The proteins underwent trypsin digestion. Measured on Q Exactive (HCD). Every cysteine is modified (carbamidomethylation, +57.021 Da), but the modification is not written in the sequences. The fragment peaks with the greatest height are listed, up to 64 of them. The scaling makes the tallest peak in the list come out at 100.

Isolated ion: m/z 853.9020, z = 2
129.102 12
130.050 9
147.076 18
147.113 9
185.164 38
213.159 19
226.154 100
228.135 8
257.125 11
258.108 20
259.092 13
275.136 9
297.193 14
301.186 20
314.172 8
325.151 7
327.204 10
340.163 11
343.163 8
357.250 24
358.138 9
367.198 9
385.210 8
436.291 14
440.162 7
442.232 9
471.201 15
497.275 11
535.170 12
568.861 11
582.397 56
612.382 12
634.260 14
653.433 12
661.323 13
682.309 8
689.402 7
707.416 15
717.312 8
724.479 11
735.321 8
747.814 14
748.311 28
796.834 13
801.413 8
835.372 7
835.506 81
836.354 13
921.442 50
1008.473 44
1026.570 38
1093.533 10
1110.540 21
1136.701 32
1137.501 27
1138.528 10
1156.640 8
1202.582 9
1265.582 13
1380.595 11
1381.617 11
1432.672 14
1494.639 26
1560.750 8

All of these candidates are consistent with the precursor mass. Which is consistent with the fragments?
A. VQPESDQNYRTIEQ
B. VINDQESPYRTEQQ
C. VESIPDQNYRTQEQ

B

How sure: 0.99
Ion assignments: 130.050 = y1-NH3 | 147.076 = y1 | 185.164 = a2 | 213.159 = b2 | 257.125 = y2-H2O | 258.108 = y2-NH3 | 275.136 = y2 | 327.204 = b3 | 343.163 = int. IND | 358.138 = int. NDQ | 442.232 = b4 | 661.323 = y5 | 682.309 = b6-NH3 | 747.814 = y12++ | 921.442 = y7 | 1008.473 = y8 | 1137.501 = y9 | 1202.582 = b10 | 1265.582 = y10 | 1380.595 = y11 | 1432.672 = b12 | 1494.639 = y12 | 1560.750 = b13